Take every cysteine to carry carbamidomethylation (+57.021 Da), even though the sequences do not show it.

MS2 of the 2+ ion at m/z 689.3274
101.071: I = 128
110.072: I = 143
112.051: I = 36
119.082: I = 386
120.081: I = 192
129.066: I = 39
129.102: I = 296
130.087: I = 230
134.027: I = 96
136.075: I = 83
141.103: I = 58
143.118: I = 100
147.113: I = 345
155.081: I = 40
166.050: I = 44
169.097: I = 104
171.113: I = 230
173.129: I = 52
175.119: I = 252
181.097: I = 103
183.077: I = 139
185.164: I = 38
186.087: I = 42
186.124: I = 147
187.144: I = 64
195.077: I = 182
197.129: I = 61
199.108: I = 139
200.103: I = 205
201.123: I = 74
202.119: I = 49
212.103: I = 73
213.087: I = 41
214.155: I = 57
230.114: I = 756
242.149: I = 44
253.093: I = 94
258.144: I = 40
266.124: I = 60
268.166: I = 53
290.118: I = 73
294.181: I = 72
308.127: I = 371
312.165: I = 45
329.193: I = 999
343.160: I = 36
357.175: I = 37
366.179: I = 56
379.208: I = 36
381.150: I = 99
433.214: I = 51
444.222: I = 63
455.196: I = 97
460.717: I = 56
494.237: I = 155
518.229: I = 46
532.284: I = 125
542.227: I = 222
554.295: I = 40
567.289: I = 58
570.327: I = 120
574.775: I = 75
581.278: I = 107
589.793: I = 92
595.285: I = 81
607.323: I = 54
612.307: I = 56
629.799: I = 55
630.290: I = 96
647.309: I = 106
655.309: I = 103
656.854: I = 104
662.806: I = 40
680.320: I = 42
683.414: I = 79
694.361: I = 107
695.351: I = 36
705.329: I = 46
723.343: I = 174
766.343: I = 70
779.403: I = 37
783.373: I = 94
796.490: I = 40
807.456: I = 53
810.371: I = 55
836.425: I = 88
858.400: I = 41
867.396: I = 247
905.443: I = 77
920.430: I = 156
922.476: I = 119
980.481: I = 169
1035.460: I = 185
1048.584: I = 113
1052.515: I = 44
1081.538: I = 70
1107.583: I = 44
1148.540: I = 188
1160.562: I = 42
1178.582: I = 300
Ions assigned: none made
Peptide call: no peptide assigned
Neutral mass: 1376.640 Da

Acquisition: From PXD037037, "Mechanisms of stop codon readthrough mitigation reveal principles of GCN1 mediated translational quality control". The study's record names Caenorhabditis elegans and Homo sapiens. Proteins were subjected to digestion with trypsin. Peptides were fragmented with HCD and the spectra were recorded on Q Exactive HF.